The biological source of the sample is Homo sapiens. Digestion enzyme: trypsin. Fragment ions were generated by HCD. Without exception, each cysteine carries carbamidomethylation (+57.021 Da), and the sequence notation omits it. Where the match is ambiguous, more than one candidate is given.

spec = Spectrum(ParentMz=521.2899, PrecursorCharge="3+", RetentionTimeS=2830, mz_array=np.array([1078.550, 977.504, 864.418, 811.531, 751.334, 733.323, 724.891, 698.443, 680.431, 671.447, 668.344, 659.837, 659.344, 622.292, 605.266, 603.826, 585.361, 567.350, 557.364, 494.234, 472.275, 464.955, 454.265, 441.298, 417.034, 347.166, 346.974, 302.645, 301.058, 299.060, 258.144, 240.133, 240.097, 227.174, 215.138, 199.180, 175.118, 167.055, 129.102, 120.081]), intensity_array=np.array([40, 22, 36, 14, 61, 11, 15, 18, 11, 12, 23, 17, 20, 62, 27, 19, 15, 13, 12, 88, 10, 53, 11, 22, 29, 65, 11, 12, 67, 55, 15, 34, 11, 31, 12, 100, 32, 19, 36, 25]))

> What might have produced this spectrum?
#1 IIEKTLLEQFGDR, probability 0.99

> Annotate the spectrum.
175.12 y1+
347.17 y3+
494.23 y4+
622.29 y5+
751.33 y6+
864.42 y7+
977.50 y8+
1078.55 y9+
603.83 y10++
668.34 y11++
724.89 y12++
227.17 b2+
585.36 b5+
698.44 b6+
811.53 b7+
605.27 y5-NH3+
302.65 y5-H2O++
733.32 y6-H2O+
659.34 y11-H2O++
659.84 y11-NH3++
567.35 b5-H2O+
680.43 b6-H2O+
199.18 a2+
557.36 a5+
215.14 int. TL
240.13 int. EK-H2O
258.14 int. EK
472.28 int. IEKT
120.08 imm F

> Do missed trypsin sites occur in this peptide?
Missed cleavage count: 1; located after K4.